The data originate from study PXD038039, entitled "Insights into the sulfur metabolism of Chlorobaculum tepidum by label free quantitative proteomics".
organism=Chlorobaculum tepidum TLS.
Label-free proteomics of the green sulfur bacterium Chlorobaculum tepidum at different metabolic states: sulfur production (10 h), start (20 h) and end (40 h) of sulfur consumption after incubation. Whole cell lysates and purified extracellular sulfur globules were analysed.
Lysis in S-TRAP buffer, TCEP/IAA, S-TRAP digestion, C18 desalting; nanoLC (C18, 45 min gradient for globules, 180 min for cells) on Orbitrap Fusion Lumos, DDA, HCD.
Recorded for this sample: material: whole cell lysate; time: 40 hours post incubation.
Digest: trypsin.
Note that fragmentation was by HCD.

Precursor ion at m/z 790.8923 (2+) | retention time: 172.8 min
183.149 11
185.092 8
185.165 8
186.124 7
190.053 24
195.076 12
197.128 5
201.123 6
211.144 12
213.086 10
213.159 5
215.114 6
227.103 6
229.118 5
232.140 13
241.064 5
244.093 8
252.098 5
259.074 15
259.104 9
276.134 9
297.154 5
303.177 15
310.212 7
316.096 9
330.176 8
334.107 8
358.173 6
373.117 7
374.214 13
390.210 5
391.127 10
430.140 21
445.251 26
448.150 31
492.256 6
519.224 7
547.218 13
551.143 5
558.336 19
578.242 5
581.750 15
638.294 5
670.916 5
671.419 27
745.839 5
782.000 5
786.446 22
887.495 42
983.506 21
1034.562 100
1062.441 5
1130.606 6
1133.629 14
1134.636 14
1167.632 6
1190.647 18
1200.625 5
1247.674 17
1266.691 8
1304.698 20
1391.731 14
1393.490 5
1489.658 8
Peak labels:
* 190.05 = b1
* 201.12 = int(DI-CO)
* 213.09 = b2-CH4SO
* 215.11 = y2-NH3
* 229.12 = int(DI)
* 232.14 = y2
* 259.07 = b2-H2O
* 259.10 = int(SGGG)
* 303.18 = y3
* 316.10 = b3-H2O
* 334.11 = b3
* 373.12 = b4-H2O
* 374.21 = y4
* 391.13 = b4
* 430.14 = b5-H2O
* 445.25 = y5
* 448.15 = b5
* 519.22 = a6
* 547.22 = b6
* 558.34 = y6
* 671.42 = y7
* 786.45 = y8
* 887.50 = y9
* 1034.56 = y10
* 1133.63 = y11
* 1134.64 = y11 isotope
* 1190.65 = y12
* 1247.67 = y13
* 1304.70 = y14
* 1391.73 = y15
Peptide: (ac)-M(ox)SGGGVFTDILAAAGR
P(correct): 0.99
Calculated monoisotopic mass: 1579.7664 Da | Error: +2.3 ppm | Explained intensity: 69% | Bonds covered: 14 of 15 | Source protein: Bacteriochlorophyll c-binding protein (csmA, P0A314) | Organism: Chlorobaculum tepidum